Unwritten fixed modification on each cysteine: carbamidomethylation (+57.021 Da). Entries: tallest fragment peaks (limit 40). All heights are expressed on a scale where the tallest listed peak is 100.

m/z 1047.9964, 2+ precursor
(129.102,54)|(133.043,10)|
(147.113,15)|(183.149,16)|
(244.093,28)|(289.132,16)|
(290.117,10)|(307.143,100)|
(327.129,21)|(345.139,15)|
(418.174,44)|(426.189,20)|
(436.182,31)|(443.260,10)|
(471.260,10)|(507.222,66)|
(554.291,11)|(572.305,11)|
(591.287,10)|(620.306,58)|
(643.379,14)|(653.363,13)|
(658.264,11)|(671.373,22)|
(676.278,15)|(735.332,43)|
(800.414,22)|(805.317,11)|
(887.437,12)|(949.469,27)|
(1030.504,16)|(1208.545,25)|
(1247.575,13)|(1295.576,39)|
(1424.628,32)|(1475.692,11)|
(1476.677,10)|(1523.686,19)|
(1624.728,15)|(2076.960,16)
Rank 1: KVNETVESGSDTLDLAECK - confident
Matched intensity: 87%; Bonds covered: 13 of 18; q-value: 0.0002; Neutral mass: 2093.978 Da; Stretches of unproven order: K1-E4, G9-D11
Assignments:
(129.102,54) [y1-H2O]|(133.043,10) [immonium C(cam)]|
(147.113,15) [y1]|(183.149,16) [none]|
(244.093,28) [internal NE]|(289.132,16) [y2-H2O]|
(290.117,10) [y2-NH3]|(307.143,100) [y2]|
(327.129,21) [internal NET-H2O]|(345.139,15) [internal NET]|
(418.174,44) [y3-H2O]|(426.189,20) [none]|
(436.182,31) [y3]|(443.260,10) [a4]|
(471.260,10) [b4]|(507.222,66) [y4]|
(554.291,11) [b5-H2O]|(572.305,11) [b5]|
(591.287,10) [none]|(620.306,58) [y5]|
(643.379,14) [a6]|(653.363,13) [b6-H2O]|
(658.264,11) [none]|(671.373,22) [b6]|
(676.278,15) [none]|(735.332,43) [y6]|
(800.414,22) [b7]|(805.317,11) [none]|
(887.437,12) [b8]|(949.469,27) [y8]|
(1030.504,16) [none]|(1208.545,25) [y11]|
(1247.575,13) [b12]|(1295.576,39) [y12]|
(1424.628,32) [y13]|(1475.692,11) [b14]|
(1476.677,10) [none]|(1523.686,19) [y14]|
(1624.728,15) [y15]|(2076.960,16) [none]

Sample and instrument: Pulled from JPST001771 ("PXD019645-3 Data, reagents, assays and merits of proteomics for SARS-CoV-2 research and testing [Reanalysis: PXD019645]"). Experimental condition: material: cells. The digest was prepared with trypsin. Instrument | Orbitrap Fusion Lumos.